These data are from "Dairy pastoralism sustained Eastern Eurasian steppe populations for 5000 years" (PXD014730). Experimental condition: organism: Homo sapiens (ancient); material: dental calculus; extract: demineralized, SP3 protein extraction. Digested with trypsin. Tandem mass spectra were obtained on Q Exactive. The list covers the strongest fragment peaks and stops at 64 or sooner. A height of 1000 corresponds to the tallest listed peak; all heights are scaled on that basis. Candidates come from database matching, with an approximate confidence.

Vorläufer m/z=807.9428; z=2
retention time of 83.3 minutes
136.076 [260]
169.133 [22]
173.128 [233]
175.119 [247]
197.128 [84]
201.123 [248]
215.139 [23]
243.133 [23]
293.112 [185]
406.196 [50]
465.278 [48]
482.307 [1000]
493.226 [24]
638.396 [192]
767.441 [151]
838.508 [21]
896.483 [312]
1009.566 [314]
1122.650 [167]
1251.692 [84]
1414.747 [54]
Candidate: TVYELIEEGVPPLR
Probability: 50%
Other candidates: TVYELLEEGVPPLR (50%)
Observed mass: 1613.871 Da
Fragment ions under the best match: 175.119 (y1 +R), 482.307 (y4 +PPL), 638.396 (y6 +GV), 767.441 (y7 +E), 896.483 (y8 +E), 1009.566 (y9 +I), 1122.650 (y10 +L), 1251.692 (y11 +E), 1414.747 (y12 +Y), 201.123 (b2 +TV), 493.226 (b4 +YE), 465.278 (y4-NH3), 173.128 (a2), 169.133 (int(VP-CO)), 197.128 (int(VP)), 215.139 (int(EL-CO)), 243.133 (int(EL)), 293.112 (int(YE)), 406.196 (int(YEL)), 136.076 (imm(Y))